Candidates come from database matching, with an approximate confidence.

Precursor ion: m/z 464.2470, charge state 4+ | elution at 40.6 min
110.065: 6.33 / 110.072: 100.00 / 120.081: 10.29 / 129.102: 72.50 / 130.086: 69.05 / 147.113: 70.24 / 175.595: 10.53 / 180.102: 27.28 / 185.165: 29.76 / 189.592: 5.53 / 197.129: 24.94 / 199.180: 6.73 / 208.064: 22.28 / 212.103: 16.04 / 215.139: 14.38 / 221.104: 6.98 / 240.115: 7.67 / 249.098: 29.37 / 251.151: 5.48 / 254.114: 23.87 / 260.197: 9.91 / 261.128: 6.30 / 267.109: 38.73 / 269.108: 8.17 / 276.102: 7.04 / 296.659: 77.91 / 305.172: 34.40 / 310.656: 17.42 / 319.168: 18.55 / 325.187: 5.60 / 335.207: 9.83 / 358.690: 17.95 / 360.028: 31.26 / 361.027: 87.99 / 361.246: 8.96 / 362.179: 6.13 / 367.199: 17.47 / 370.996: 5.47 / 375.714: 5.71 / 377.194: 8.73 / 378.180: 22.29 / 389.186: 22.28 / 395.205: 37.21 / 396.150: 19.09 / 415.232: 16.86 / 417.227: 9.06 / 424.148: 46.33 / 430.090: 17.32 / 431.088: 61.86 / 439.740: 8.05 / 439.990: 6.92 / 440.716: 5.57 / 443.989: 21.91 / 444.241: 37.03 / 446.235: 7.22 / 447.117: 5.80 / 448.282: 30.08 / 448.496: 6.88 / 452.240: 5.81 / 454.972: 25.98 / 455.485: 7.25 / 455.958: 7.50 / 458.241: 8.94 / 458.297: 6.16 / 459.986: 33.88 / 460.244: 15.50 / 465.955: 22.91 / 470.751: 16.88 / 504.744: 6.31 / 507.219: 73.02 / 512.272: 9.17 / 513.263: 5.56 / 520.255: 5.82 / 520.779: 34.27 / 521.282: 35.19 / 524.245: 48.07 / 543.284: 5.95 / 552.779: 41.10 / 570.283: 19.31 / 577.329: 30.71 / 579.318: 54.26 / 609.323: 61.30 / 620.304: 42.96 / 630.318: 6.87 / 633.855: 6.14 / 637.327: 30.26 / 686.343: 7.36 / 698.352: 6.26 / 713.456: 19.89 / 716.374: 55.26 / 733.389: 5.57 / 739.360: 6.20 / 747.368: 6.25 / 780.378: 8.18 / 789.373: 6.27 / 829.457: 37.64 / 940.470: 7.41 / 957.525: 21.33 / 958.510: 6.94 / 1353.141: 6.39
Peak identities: y1 +K at 147.11, y2 +L at 260.20, y3 +T at 361.25, y4 +S at 448.28, y5 +M at 579.32, y6 +H at 716.37, y6^2 at 358.69, y7 +L at 829.46, y7^2 at 415.23, y8 +Q at 957.53, y9^2 +M[+15.9949] at 552.78, y10^2 +L at 609.32, y11^3 +I at 444.24, b3 +KEH at 395.21, b4 +E at 524.25, b5 +I at 637.33, b5^2 at 319.17, b6^2 +L at 375.71, b8^2 +M[+15.9949]Q at 513.26, b12^2 at 747.37, y1-H2O at 129.10, y1-NH3 at 130.09, y6-H2O at 698.35, y8-NH3^2 at 470.75, y9-CH4SO^2 at 520.78, b3-H2O at 377.19, b3-NH3 at 378.18, b3-NH3^2 at 189.59, b4-NH3 at 507.22, b4-NH3^2 at 254.11, b5-NH3 at 620.30, b5-NH3^2 at 310.66, b6-NH3 at 733.39, b6-NH3^2 at 367.20, b7-NH3^2 at 440.72, b8-NH3^2 at 504.74, b13-NH3^2 at 789.37, prec-NH3^4 at 459.99, int TL-H2O at 197.13, int TL at 215.14, int EH-H2O at 249.10, int LH at 251.15, int LM[+15.9949] at 261.13, int EH at 267.11, int HM at 269.11, int M[+15.9949]Q at 276.10, int LM[+15.9949]Q at 389.19, int EHE at 396.15, imm(H) at 110.07, y9-CH4SO^2 iso1 at 521.28
First choice: KEHEILM[+15.9949]QLHMSTLK (prob. 99%)
Modifications: oxidation on M7
Molecular formula: C80H136N22O24S2
Monoisotopic mass: 1852.9539 Da
Precursor mass error: +2.7 ppm
Backbone bonds with an ion: 12 of 14

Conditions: Species of origin: Homo sapiens. The digestion used trypsin. Ion dissociation was performed by HCD.